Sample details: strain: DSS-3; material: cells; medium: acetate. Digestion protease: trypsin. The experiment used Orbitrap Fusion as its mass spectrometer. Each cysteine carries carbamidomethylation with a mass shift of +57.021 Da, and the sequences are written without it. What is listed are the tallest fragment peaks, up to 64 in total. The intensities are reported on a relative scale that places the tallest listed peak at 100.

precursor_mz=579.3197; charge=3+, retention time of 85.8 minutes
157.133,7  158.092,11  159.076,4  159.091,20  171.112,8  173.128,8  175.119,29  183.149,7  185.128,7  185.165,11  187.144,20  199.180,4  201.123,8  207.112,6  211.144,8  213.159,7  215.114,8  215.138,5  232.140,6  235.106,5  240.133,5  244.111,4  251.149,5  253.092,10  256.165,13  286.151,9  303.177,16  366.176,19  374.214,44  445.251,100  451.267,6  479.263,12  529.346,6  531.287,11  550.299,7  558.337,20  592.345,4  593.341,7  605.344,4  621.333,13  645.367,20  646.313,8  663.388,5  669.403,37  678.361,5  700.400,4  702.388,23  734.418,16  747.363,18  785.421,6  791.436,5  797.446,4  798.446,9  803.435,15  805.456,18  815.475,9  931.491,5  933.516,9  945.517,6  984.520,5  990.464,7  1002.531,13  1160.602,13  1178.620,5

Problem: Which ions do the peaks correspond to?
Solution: 157.133 = int AL-CO | 158.092 = y1-NH3 | 159.076 = int TG | 173.128 = int SI-CO | 175.119 = y1 | 185.128 = int AL | 201.123 = int SI | 215.114 = y2-NH3 | 232.140 = y2 | 251.149 = int HI | 253.092 = int DH | 256.165 = b3 | 286.151 = y3-NH3 | 303.177 = y3 | 366.176 = int LDH | 374.214 = y4 | 445.251 = y5 | 479.263 = int LLDH | 558.337 = y6 | 593.341 = a6 | 621.333 = b6 | 645.367 = y7 | 702.388 = y8 | 734.418 = b7 | 785.421 = y9-H2O | 803.435 = y9 | 805.456 = b8 | 931.491 = y10 | 933.516 = b9 | 984.520 = y11-H2O | 1002.531 = y11 | 1160.602 = b12-H2O | 1178.620 = b12

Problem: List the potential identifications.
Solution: AALLDHIAQTGSIAAAGR (almost certain)
Likely co-fragmented peptide: TLGDEGGIGWTDEQVR, 3+, precursor 578.28. Ions: 215.138 = b2 | 531.287 = y4 | 646.313 = y5 | 747.363 = y6 | 990.464 = y8